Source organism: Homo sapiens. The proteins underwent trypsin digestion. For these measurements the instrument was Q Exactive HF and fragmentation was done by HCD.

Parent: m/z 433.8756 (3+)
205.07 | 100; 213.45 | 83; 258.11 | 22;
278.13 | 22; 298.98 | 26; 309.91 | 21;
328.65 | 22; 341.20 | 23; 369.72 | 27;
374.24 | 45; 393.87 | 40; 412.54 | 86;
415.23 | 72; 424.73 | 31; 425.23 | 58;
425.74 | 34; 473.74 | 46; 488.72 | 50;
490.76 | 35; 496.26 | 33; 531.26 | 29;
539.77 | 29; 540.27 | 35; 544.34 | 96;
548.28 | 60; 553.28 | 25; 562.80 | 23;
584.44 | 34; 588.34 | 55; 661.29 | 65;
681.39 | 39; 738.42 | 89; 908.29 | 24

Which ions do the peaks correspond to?
374.24 (y3+ +NLK), 544.34 (y4+ +K(ac)), 681.39 (y5+ +H), 341.20 (y5++), 738.42 (y6+ +G), 369.72 (y6++), 490.76 (y8++ +NQ), 548.28 (y9++ +D), 425.23 (y7-NH3++), 539.77 (y9-NH3++), 412.54 (prec-CH4SO+++), 540.27 (y9-NH3++ isotope)

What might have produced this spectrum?
GM(ox)DNQGHK(ac)NLK
P(correct): 90%
Other contenders: GM(ox)DNQGHKNLK(ac), probability 5%
The fragments leave the site open.

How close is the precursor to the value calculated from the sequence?
From the calculated m/z, 433.8752, an error of +0.9 ppm follows.

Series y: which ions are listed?
y3, y4, y5, y6, y8 and y9.

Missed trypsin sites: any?
None.